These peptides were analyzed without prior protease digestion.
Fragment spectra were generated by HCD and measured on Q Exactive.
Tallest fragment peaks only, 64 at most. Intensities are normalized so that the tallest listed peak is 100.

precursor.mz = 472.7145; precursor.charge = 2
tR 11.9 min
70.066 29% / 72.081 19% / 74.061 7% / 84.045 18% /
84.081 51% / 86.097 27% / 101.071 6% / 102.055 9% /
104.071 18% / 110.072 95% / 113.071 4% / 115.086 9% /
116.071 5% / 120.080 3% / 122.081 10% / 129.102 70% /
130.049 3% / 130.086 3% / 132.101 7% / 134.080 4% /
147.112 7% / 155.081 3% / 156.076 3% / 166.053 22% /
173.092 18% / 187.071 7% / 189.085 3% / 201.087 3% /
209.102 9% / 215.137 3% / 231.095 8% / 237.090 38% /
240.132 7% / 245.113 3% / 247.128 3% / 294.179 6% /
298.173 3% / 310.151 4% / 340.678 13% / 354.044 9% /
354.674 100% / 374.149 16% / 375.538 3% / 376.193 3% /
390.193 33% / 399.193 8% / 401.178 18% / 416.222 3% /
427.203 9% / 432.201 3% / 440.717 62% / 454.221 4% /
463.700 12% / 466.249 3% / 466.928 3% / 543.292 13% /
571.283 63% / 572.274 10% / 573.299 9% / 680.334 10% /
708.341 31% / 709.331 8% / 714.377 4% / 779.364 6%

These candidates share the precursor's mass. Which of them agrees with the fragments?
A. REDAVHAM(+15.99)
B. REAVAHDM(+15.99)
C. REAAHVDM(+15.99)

The answer is A, REDAVHAM(+15.99).

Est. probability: 0.95
Explained peaks:
166.053: y1+
237.090: y2+
374.149: y3+
401.178: b3+
571.283: b5+
708.341: b6+
354.674: b6++
390.193: b7++
173.092: y2-CH4SO+
310.151: y3-CH4SO+
543.292: a5+
440.717: p-CH4SO++
187.071: int. DA
209.102: int. HA
72.081: imm V
84.045: imm E-H2O
102.055: imm E
110.072: imm H